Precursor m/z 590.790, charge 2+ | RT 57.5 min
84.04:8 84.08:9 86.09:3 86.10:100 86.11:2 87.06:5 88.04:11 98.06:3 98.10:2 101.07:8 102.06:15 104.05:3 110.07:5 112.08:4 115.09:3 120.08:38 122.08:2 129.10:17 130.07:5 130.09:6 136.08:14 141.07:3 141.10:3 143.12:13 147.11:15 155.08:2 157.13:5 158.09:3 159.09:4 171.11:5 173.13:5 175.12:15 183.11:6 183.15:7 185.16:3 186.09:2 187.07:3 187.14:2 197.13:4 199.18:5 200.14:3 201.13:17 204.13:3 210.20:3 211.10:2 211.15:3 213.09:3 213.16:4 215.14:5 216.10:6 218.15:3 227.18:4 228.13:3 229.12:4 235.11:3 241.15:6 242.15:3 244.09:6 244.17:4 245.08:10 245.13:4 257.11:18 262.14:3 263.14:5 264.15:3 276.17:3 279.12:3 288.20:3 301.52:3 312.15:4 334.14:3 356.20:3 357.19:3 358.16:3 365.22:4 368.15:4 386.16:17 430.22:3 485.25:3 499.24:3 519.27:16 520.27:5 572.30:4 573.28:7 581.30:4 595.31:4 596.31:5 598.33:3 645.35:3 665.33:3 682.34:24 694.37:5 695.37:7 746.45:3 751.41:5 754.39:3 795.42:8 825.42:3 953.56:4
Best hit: (fo)-LDELYGTWR (0.85)
Theoretical neutral mass: 1179.5560 Da; Bond coverage: 5 of 8; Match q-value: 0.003; Precursor neutral mass: 1179.565 Da; Order taken from the database: L1-D2, G6-W8
Annotated peaks: 86.10 is imm. L/I, 682.34 is y5, 257.11 is b2, 386.16 is b3, 519.27 is y4, 175.12 is y1, 102.06 is imm. E, 136.08 is imm. Y, 88.04 is imm. D, 84.04 is imm. E-H2O, 795.42 is y6, 368.15 is b3-H2O, 159.09 is imm. W, 229.12 is a2, 499.24 is b4, 358.16 is a3, 158.09 is y1-NH3

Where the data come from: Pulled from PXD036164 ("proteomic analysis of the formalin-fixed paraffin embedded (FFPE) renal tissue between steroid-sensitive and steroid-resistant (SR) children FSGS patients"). The origin of the sample is Homo sapiens. Sample details: material: kidney biopsy, formalin-fixed paraffin-embedded; clinical group: focal segmental glomerulosclerosis (children). Digestion protease: trypsin. Recorded with HCD fragmentation (instrument: Q Exactive HF).